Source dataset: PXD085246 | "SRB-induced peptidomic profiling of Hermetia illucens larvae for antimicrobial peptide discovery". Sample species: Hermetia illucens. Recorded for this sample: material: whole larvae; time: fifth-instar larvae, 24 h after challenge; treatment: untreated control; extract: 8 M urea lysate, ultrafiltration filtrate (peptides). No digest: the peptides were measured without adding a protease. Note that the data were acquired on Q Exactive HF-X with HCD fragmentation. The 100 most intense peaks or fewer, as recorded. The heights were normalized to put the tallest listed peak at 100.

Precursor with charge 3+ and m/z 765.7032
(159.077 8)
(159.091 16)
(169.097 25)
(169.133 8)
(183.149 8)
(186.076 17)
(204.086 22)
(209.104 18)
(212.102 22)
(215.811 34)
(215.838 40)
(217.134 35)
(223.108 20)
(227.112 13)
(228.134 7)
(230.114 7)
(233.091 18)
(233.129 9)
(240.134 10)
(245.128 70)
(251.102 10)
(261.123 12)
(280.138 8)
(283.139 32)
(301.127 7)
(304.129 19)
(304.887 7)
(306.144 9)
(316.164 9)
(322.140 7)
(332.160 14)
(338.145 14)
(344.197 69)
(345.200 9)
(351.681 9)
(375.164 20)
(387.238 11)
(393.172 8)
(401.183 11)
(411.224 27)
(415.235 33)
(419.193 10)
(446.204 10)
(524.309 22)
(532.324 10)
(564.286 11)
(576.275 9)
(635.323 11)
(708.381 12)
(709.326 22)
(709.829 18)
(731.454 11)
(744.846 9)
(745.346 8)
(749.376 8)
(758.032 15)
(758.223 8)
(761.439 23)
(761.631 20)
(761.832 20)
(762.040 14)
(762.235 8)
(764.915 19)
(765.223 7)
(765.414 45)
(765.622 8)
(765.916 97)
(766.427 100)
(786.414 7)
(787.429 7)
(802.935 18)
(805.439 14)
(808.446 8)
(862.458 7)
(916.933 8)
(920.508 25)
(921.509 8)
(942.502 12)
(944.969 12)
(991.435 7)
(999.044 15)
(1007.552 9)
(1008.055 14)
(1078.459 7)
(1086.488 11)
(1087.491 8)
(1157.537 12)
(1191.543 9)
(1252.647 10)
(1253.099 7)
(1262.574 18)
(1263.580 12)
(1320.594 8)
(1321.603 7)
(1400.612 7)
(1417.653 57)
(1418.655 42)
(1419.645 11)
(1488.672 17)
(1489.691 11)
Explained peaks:
ion	m/z
y2	227.112
y5	564.286
y6	635.323
y7	749.376
y10	1086.488
y11	1157.537
y12	1320.594
y13	1417.653
y13 2+	709.326
y14	1488.672
y14 2+	744.846
b3	306.144
b4	393.172
y2-H2O	209.104
y13-NH3	1400.612
b4-H2O	375.164
b5-H2O	446.204
y13 2+ 13C	709.829
y14 2+ 13C	745.346
y10 13C	1087.491
y12 13C	1321.603
y13 13C	1418.655
Top candidate: AAYSAPFVAPYASSYNAHSIAH (confidence 99%)
Mods: none
Monoisotopic mass: 2294.0756 Da
Precursor mass error: +5.3 ppm
Matched intensity: 19%
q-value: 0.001
Precursor neutral mass: 2294.088 Da